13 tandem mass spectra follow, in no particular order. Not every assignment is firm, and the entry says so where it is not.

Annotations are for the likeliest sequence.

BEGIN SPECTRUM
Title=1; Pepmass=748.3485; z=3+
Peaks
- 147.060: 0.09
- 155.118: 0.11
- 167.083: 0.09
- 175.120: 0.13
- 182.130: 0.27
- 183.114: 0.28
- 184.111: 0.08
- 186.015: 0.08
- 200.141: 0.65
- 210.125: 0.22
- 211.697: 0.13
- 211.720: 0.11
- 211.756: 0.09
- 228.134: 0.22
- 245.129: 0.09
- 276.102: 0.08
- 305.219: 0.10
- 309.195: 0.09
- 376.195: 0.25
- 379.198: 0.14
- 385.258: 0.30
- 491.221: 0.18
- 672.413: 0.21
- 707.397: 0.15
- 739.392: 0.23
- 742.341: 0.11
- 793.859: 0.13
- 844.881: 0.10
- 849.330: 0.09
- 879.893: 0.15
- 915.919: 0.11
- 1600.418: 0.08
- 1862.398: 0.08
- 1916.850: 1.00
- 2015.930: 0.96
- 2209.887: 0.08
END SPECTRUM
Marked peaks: y1 at 175.12 | y3 at 376.20 | y4 at 491.22 | y13++ at 793.86 | y15++ at 879.89 | y17 at 1916.85 | y18 at 2015.93 | b2 at 228.13 | b2-H2O at 210.13 | b3-H2O at 309.20 | a2 at 200.14 | internal PF at 245.13
Call: QVVSAATAC[Propionamide]IPFLENDDSNR plus a sodium ion in place of a proton (+21.982 Da), site not determined, low

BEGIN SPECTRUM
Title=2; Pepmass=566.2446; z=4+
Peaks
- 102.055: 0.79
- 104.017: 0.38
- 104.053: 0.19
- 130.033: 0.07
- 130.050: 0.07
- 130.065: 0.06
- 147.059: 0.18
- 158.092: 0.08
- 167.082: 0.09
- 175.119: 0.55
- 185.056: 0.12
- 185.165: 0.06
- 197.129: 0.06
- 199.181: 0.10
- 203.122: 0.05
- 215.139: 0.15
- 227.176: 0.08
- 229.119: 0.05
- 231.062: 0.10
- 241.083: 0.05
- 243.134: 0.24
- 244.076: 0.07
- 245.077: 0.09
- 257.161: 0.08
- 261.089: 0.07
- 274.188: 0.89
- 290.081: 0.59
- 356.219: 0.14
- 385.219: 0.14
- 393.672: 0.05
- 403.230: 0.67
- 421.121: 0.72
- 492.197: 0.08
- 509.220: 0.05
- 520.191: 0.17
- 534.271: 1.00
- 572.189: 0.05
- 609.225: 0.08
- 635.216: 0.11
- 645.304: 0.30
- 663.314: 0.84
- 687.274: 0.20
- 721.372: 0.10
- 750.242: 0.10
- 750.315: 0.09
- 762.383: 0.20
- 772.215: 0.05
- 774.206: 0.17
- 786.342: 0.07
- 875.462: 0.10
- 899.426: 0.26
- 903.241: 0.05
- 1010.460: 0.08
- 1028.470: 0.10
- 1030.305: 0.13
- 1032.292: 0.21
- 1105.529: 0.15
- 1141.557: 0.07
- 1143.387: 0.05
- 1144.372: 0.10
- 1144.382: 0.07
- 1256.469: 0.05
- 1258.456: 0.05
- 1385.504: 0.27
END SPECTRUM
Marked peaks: y1 at 175.12 | y2 at 274.19 | y3 at 403.23 | y4 at 534.27 | y5 at 687.27 | y6 at 786.34 | y6++ at 393.67 | y7 at 899.43 | y8 at 1028.47 | y9 at 1141.56 | b2 at 290.08 | b3 at 421.12 | b4 at 520.19 | b5 at 635.22 | b6 at 750.24 | y1-NH3 at 158.09 | y2-NH3 at 257.16 | y3-H2O at 385.22 | y8-H2O at 1010.46 | a1 at 147.06 | a4 at 492.20 | internal LL-CO at 199.18 | internal EL-CO at 215.14 | internal LL at 227.18 | internal EV at 229.12 | internal DD at 231.06 | internal EL at 243.13 | internal DE at 245.08 | internal ME at 261.09 | internal ELL at 356.22 | imm. E at 102.06 | imm. M at 104.05
Call: C[Propionamide]DMVDDEELLELVEMEVR plus an aluminium ion in place of three protons (+23.958 Da), site not determined, low

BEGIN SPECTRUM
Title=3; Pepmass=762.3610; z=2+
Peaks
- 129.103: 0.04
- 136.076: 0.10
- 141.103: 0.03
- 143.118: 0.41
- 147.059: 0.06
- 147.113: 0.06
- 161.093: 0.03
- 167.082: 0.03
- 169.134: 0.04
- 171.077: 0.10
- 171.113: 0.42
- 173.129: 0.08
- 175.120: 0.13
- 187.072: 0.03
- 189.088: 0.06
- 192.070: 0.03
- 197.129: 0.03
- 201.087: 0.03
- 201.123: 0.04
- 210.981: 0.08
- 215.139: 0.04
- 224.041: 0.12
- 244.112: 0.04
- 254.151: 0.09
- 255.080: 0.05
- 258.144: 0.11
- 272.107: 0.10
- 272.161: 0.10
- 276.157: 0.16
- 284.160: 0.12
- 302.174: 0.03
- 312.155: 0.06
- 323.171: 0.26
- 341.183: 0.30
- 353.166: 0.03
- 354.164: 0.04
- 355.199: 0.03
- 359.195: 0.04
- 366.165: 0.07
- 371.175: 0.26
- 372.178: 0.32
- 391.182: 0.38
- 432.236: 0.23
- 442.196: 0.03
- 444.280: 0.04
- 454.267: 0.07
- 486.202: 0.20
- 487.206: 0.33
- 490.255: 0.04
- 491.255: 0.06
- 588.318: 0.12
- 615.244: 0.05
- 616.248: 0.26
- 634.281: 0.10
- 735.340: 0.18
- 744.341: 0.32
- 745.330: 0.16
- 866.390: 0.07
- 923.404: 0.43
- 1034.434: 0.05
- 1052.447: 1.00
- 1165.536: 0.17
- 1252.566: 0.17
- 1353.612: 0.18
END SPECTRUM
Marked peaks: no assignments
Call: no reliable match

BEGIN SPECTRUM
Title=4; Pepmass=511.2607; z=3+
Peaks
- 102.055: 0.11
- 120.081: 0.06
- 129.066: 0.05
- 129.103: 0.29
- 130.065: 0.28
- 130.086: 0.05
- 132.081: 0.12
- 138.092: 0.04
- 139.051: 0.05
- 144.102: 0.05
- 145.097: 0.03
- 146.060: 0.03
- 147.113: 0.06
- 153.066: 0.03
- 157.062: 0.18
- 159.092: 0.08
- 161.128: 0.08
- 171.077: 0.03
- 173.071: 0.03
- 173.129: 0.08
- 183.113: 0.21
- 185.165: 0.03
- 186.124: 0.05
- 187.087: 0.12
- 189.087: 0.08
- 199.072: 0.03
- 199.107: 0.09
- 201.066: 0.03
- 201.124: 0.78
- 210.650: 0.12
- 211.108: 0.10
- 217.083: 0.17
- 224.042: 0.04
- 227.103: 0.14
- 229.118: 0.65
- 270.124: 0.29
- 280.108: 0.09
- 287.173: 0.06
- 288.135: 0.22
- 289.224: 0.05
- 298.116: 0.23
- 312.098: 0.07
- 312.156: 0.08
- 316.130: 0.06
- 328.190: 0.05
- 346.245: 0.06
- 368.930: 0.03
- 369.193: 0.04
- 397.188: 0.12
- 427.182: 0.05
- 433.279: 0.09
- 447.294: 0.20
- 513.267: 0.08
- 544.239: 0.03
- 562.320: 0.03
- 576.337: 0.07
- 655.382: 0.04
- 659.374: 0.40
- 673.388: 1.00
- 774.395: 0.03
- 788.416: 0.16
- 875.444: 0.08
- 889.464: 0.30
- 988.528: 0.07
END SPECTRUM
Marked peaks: y1 at 147.11 | y2 at 289.22 | y3 at 346.25 | y4 at 447.29 | y5 at 576.34 | y6 at 673.39 | y7 at 788.42 | y8 at 889.46 | y9 at 988.53 | b2 at 316.13 | b4 at 544.24 | y1-H2O at 129.10 | y1-NH3 at 130.09 | y6-H2O at 655.38 | y6-H2O++ at 328.19 | b2-H2O at 298.12 | b3-H2O at 397.19 | a1 at 102.06 | a2 at 288.14 | imm. W at 159.09
Call: EWVEVTDPETGK[Methyl]K, fairly high
Bonds covered: 10 of 12
Protein match: Leucine--tRNA ligase (leuS, P36430)
Location: 470-482
Taxon: Bacillus subtilis

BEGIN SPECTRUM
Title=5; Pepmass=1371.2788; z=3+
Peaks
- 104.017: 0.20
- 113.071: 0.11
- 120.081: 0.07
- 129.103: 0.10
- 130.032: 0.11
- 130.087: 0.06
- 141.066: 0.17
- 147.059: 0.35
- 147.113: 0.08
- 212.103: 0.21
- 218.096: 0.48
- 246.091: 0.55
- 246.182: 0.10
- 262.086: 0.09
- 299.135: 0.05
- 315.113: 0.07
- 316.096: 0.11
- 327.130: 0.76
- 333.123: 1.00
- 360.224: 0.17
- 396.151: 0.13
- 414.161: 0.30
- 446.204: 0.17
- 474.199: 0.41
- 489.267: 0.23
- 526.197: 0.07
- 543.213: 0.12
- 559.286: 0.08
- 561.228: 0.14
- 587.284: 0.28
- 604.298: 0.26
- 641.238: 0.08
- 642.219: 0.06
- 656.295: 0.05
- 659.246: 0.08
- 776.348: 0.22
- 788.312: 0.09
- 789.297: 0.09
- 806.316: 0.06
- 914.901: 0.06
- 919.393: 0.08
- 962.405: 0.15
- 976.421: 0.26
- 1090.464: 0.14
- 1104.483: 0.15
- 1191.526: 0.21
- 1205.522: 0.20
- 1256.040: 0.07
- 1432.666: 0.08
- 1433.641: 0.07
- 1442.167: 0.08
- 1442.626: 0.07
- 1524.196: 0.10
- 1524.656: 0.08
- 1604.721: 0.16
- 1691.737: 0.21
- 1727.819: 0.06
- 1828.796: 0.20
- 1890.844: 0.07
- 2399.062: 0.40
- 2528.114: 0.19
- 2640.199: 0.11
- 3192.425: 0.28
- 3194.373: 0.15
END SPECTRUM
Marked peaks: y1 at 147.11 | y2 at 246.18 | y3 at 360.22 | y4 at 489.27 | y5 at 604.30 | y7 at 776.35 | y9 at 976.42 | y11 at 1104.48 | y12 at 1205.52 | y14 at 1432.67 | y16 at 1604.72 | y17 at 1691.74 | y18 at 1828.80 | y18++ at 914.90 | y25 at 2399.06 | y26 at 2528.11 | y29++ at 1442.17 | b2 at 246.09 | b3 at 333.12 | b6 at 659.25 | b7 at 806.32 | b8 at 919.39 | y1-H2O at 129.10 | y1-NH3 at 130.09 | y25-NH3++ at 1191.53 | y26-NH3++ at 1256.04 | y29-NH3++ at 1433.64 | b3-H2O at 315.11 | b6-H2O at 641.24 | b6-NH3 at 642.22 | b7-H2O at 788.31 | b7-NH3 at 789.30 | b29-H2O++ at 1524.20 | a1 at 147.06 | a2 at 218.10 | internal PN at 212.10 | internal SPN at 299.14 | internal PND at 327.13 | internal SPND at 414.16 | internal PNDF at 474.20 | internal PNDFI at 587.28 | imm. F at 120.08
Call: C[+71.0371]ASPNDFIFYNQLEGGNGSVVHSGDNLTGAGE[+14.0157]GDDENVK, very low

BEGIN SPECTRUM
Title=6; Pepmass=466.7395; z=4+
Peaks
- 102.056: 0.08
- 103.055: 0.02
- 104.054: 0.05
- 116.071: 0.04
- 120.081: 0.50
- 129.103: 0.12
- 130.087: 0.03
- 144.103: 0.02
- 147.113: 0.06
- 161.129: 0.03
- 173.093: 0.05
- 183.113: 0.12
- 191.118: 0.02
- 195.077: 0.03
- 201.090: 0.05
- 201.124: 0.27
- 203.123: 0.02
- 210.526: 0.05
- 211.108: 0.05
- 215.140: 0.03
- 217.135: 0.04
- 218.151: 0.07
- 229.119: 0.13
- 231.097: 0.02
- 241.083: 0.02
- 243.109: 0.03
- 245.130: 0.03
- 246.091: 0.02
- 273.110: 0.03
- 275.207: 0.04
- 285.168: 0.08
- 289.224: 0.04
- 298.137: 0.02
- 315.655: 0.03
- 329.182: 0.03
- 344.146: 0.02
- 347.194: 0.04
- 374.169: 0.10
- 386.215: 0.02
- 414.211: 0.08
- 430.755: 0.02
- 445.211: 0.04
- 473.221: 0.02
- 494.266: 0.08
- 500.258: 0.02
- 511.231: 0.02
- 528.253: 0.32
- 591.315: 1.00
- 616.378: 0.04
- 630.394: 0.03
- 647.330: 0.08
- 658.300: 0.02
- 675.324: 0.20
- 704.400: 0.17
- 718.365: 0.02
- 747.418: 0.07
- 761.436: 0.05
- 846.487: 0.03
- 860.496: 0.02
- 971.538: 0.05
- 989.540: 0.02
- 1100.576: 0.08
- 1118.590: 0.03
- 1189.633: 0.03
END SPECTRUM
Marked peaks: y1 at 147.11 | y2 at 275.21 | y5 at 616.38 | y6 at 747.42 | y7 at 846.49 | y8 at 989.54 | y9 at 1118.59 | y10 at 1189.63 | b2 at 285.17 | b3 at 414.21 | b4 at 528.25 | b5 at 675.32 | y1-H2O at 129.10 | y1-NH3 at 130.09 | y8-H2O at 971.54 | y9-H2O at 1100.58 | b4-NH3 at 511.23 | b5-NH3 at 658.30 | a3 at 386.22 | a4 at 500.26 | a5 at 647.33 | internal AEE[Methyl] at 344.15 | internal VMNQ at 473.22 | imm. E at 102.06 | imm. M at 104.05 | imm. F at 120.08
Call: RQENFAEE[Methyl]VMNQVKK, low; else RQENFAE[Methyl]EVMNQVKK, very low; else RQENFAEEVMNQVK[Methyl]K, very low
The doubt is over which residue is modified.
Protein match: Elongation factor Ts (tsf, P80700)
Location: 279-293
Taxon: Bacillus subtilis

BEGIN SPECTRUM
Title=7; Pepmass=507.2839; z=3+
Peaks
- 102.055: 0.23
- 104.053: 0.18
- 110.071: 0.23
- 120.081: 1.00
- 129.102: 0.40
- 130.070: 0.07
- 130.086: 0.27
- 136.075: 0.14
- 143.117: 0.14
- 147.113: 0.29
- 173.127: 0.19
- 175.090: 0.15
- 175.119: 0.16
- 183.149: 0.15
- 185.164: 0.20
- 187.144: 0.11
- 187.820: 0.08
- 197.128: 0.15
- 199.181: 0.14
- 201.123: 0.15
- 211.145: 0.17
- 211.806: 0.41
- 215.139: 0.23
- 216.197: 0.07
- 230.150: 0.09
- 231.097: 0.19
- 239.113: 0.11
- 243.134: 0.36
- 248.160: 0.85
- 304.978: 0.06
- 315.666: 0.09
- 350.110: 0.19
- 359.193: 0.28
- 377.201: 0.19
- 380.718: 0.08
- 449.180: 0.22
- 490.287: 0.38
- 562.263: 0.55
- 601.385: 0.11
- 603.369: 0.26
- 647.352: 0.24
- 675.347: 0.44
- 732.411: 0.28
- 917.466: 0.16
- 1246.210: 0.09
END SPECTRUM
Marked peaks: y1 at 147.11 | y2 at 248.16 | y3 at 377.20 | y4 at 490.29 | y5 at 603.37 | y6 at 732.41 | b5 at 562.26 | b6 at 675.35 | b8 at 917.47 | y1-H2O at 129.10 | y1-NH3 at 130.09 | y2-H2O at 230.15 | y3-H2O at 359.19 | a2 at 185.16 | a6 at 647.35 | internal IE-CO at 215.14 | internal ET at 231.10 | internal IE at 243.13 | internal D[Dehydrated]HD at 350.11 | internal VD[Dehydrated]HD at 449.18 | imm. E at 102.06 | imm. H at 110.07
Call: LVD[Dehydrated]HDIIEILETK, low; else LVDHD[Dehydrated]IIEILETK, low
The doubt is over which residue is modified.
Protein match: ATP-dependent 6-phosphofructokinase (pfkA, O34529)
Location: 291-303
Taxon: Bacillus subtilis

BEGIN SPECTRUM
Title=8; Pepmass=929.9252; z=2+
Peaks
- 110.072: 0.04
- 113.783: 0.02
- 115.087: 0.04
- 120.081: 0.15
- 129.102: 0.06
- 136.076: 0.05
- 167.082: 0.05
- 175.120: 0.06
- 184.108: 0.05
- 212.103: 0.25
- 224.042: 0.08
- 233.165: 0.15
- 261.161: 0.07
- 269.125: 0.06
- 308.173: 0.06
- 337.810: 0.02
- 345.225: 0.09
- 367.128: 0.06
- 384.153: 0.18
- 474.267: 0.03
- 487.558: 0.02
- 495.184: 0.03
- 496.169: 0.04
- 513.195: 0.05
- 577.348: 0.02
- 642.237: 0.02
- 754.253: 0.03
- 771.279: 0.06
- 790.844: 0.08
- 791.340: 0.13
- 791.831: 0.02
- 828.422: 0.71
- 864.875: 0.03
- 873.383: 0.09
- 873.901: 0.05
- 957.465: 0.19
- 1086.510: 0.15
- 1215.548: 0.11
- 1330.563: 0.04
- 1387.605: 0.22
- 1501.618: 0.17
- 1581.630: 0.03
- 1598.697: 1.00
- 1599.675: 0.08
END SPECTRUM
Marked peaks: y1 at 175.12 | y3 at 345.23 | y4 at 474.27 | y7 at 828.42 | y8 at 957.47 | y9 at 1086.51 | y10 at 1215.55 | y11 at 1330.56 | y12 at 1387.61 | y14 at 1598.70 | y15++ at 873.38 | b2 at 261.16 | y14-H2O++ at 790.84 | y14-NH3++ at 791.34 | y15-NH3++ at 864.88 | a2 at 233.17 | internal PN-CO at 184.11 | internal PN at 212.10 | internal PNG at 269.13 | internal PNGD at 384.15 | internal PNGDE at 513.20 | internal PNGDEE at 642.24 | imm. F at 120.08
Call: IFPNGDEEEPNE[Methyl]EGLR, medium

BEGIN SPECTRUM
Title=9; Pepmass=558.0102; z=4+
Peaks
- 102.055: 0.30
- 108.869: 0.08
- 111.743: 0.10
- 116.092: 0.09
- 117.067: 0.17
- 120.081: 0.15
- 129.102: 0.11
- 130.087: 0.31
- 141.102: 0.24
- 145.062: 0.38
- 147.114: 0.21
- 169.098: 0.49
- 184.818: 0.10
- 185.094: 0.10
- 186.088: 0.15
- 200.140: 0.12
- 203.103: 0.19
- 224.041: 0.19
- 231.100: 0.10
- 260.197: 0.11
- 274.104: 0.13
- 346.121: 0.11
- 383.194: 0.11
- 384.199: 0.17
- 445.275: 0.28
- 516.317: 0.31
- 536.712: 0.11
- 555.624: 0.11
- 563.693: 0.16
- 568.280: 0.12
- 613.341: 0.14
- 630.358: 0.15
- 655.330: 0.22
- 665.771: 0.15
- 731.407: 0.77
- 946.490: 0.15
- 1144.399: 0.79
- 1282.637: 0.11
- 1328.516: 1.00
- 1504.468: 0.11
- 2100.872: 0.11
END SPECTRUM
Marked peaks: y1 at 147.11 | y2 at 260.20 | y4 at 445.28 | y5 at 516.32 | y6 at 630.36 | y7 at 731.41 | y13++ at 655.33 | b2 at 145.06 | b3 at 274.10 | b11 at 1144.40 | b13 at 1328.52 | y1-H2O at 129.10 | y1-NH3 at 130.09 | y6-NH3 at 613.34 | a2 at 117.07 | internal NA at 186.09 | internal ET-CO at 203.10 | internal ET at 231.10 | imm. E at 102.06
Call: SGETEDSTIADIAVATNAGQIK with a calcium ion in place of two protons (+37.947 Da); the site is not settled, fairly high
Protein match: Enolase (eno, P37869)
Location: 369-390
Taxon: Bacillus subtilis

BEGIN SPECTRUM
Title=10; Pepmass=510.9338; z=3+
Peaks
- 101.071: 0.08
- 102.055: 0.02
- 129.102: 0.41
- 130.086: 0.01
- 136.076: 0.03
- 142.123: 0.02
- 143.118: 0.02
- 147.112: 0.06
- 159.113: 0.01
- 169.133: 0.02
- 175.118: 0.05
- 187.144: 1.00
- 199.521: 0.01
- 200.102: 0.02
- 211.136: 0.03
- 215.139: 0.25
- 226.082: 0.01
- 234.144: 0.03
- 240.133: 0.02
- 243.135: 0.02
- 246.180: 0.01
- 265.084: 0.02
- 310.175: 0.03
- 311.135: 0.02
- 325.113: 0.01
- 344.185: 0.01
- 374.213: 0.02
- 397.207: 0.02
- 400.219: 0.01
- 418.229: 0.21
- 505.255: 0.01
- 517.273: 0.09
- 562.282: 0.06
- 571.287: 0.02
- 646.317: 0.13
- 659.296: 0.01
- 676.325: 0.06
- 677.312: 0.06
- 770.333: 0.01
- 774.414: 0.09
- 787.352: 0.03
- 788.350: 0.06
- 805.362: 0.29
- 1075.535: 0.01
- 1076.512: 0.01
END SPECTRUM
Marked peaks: y1 at 175.12 | y3 at 374.21 | y4 at 517.27 | y5 at 646.32 | y6 at 774.41 | y9 at 1075.54 | b5 at 571.29 | b2-NH3 at 240.13 | prec-NH3+++ at 505.26 | imm. Q at 101.07 | imm. E at 102.06
Call: KQAQDSVKEE[Methyl]AQR, low

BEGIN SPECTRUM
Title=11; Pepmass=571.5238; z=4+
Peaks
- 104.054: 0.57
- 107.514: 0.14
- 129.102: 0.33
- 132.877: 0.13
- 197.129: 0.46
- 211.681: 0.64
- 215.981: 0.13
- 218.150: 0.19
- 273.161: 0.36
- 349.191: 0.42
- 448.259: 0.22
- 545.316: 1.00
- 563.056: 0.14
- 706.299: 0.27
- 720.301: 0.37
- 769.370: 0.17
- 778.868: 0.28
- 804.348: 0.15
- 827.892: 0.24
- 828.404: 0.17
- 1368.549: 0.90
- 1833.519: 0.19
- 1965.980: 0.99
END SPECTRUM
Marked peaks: y2 at 218.15 | y3 at 349.19 | y4 at 448.26 | y5 at 545.32 | y5++ at 273.16 | y15++ at 827.89 | y18 at 1965.98 | b12 at 1368.55 | y1-H2O at 129.10 | y14-H2O++ at 769.37 | internal PV at 197.13 | imm. M at 104.05
Call: MADPTIVEEVMNAVSIPVMAK with a calcium ion in place of two protons (+37.947 Da); the site is not settled, low

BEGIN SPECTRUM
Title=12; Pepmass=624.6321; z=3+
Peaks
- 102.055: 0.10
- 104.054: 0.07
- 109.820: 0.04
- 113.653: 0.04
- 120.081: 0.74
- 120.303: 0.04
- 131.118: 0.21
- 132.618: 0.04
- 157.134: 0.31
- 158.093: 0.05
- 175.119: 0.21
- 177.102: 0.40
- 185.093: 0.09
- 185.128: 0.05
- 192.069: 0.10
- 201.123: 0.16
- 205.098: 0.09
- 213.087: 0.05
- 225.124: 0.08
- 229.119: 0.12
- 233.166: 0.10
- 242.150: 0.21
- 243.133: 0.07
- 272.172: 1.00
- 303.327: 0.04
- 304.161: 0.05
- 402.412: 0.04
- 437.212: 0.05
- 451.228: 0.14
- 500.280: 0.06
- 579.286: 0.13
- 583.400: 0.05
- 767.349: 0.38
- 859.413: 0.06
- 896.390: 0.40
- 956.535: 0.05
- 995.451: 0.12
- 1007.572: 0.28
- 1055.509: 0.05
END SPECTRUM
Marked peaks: no assignments
Call: not identified

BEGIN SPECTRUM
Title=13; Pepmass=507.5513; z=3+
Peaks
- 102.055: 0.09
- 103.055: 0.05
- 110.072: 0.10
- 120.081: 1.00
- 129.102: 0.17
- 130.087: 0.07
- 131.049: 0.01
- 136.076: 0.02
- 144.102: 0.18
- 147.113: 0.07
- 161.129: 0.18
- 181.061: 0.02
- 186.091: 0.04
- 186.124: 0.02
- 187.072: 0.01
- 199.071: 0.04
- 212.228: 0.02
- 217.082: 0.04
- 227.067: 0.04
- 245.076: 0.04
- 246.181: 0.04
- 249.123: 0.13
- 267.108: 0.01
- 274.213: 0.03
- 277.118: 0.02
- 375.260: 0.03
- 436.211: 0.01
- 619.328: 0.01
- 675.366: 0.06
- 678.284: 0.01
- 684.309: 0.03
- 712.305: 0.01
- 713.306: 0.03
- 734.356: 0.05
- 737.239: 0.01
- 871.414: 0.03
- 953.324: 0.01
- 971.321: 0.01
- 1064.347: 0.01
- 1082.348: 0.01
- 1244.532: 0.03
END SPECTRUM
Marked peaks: no assignments
Call: no reliable match

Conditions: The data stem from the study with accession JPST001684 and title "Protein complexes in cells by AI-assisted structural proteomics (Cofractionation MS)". The sample was sourced from Bacillus subtilis subsp. subtilis str. 168. The protein sample was treated with trypsin for digestion. Analysis was carried out on Q Exactive.